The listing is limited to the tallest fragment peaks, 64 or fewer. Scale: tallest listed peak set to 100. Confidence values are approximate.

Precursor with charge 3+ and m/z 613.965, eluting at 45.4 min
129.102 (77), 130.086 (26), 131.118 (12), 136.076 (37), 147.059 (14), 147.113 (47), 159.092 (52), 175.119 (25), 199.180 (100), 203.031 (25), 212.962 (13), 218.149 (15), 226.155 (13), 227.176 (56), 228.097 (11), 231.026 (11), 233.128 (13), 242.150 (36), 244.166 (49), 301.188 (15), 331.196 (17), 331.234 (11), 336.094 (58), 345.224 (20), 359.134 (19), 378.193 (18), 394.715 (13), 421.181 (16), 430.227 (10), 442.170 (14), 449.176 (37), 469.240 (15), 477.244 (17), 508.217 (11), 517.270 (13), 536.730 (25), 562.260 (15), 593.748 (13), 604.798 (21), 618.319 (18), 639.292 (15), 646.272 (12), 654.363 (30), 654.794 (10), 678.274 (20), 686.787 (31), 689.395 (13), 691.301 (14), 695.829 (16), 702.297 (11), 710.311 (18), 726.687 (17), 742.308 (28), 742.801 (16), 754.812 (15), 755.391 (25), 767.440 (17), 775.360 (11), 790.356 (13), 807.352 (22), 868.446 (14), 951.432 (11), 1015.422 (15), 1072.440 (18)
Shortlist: {"LIIQWNGPESNHM[Oxidation]ER": "99%"}
Modifications: oxidation on M13
Formula: C79H122N24O25S
Bond coverage: 7 of 14
Source protein: Villin-1 (VIL1, Q3SZP7)
Observed mass: 1838.873 Da
Residues whose order the peaks leave open: I3-Q4, P8-S10, N11-E14
Fragment annotation:
129.102 77 none
130.086 26 none
131.118 12 none
136.076 37 none
147.059 14 none
147.113 47 none
159.092 52 W immonium
175.119 25 y1
199.180 100 a2
203.031 25 none
212.962 13 none
218.149 15 none
226.155 13 none
227.176 56 b2
228.097 11 none
231.026 11 none
233.128 13 none
242.150 36 none
244.166 49 none
301.188 15 none
331.196 17 none
331.234 11 none
336.094 58 none
345.224 20 none
359.134 19 none
378.193 18 none
394.715 13 none
421.181 16 none
430.227 10 none
442.170 14 none
449.176 37 none
469.240 15 none
477.244 17 none
508.217 11 y8++
517.270 13 none
536.730 25 y9++
562.260 15 none
593.748 13 y10++
604.798 21 none
618.319 18 none
639.292 15 none
646.272 12 none
654.363 30 none
654.794 10 none
678.274 20 y11-NH3++
686.787 31 y11++
689.395 13 none
691.301 14 none
695.829 16 none
702.297 11 y5
710.311 18 none
726.687 17 none
742.308 28 y12-NH3++
742.801 16 none
754.812 15 none
755.391 25 none
767.440 17 none
775.360 11 y13-CH4SO++
790.356 13 none
807.352 22 y13++
868.446 14 none
951.432 11 y8-CH4SO
1015.422 15 y8
1072.440 18 y9

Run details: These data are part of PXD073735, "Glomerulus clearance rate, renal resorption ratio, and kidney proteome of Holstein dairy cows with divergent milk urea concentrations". Organism(s): Bos taurus. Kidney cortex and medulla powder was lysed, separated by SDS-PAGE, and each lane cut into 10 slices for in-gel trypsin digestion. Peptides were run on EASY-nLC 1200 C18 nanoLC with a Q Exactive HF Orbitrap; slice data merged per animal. Recorded for this sample: strain: German Holstein; material: kidney cortex and medulla; medium: total mixed ration, 15% crude protein. Digestion: trypsin. Note that the instrument was Q Exactive HF.